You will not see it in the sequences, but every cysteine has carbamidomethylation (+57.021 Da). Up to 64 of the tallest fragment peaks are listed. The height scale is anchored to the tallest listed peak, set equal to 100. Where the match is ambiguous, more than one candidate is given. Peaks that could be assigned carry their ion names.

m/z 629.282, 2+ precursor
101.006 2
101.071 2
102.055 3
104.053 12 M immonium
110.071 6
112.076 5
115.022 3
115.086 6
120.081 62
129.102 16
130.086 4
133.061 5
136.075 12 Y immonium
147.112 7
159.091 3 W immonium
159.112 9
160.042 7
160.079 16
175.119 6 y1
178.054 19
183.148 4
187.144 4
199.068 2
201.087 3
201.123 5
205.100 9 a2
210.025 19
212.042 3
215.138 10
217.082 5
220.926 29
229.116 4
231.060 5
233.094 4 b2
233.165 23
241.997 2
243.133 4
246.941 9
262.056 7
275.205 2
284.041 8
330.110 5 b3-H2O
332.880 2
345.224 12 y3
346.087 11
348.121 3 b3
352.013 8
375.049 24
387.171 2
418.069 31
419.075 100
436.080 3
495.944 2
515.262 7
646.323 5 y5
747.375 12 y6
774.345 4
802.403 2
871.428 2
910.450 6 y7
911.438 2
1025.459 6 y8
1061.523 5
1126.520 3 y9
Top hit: MTDYTWDGIR, probability 99%
PTMs: none
Calculated monoisotopic mass: 1256.5496 Da
Backbone bonds with an ion: 7 of 9
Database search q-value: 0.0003
Neutral mass: 1256.549 Da

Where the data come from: The protease used was trypsin. Analysis was carried out on Orbitrap Fusion. Where isotope peaks gave a fragment's charge, it was converted to its singly charged m/z.